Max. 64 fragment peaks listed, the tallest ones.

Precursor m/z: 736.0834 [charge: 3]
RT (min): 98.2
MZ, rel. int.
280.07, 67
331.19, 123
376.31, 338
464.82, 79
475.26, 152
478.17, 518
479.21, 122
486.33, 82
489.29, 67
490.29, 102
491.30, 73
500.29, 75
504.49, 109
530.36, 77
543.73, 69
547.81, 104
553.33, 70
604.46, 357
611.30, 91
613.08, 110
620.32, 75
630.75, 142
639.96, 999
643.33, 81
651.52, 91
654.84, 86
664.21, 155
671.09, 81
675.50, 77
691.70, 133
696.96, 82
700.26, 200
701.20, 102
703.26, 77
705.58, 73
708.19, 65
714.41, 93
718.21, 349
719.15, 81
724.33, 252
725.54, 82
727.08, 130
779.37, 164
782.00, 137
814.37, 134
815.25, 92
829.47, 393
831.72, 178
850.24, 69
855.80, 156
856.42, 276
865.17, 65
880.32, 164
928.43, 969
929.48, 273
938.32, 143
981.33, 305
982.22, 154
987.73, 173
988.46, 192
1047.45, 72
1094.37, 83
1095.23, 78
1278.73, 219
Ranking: {"[+229.1629]-PLLFEVPSITTDSVFVGR": "99%"}
Elemental formula: C100[13C]4H165N22[15N]O29
Precursor error: +1.6 ppm
Intensity explained: 59%
Protein: Protein TANC1 (TANC1, Q9C0D5)
Location: 371-388
What each peak is:
ion	m/z
y3	331.19
b6^2	464.82
y4	478.17
y4 iso1	479.21
y10^2	547.81
b3	553.33
b9-H2O^2	604.46
y12-H2O^2	630.75
y12^2	639.96
b10-H2O^2	654.84
y6	664.21
b4	700.26
b4 iso1	701.20
b11-H2O^2	705.58
b11^2	714.41
y7	779.37
b5	829.47
b14^2	865.17
y8	880.32
b6	928.43
b6 iso1	929.48
b15^2	938.32
y9	981.33
y9 iso1	982.22
b16^2	988.46
y10	1094.37
y12	1278.73

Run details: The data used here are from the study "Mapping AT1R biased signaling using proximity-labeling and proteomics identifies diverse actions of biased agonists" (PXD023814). This sample is of Homo sapiens origin. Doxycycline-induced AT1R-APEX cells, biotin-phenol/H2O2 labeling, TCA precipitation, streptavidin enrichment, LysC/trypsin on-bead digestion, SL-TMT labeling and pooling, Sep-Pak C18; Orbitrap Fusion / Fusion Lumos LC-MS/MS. The sample: material: cells (streptavidin-enriched proximity-labeled proteins); genotype: doxycycline-inducible AT1R-APEX overexpression; extract: biotin-streptavidin enrichment; method: TMT multiplexed labeling, Orbitrap. Proteolytic enzyme: trypsin. Fragmented using CID. Fragments were measured at unit resolution, so match them within 0.5 m/z.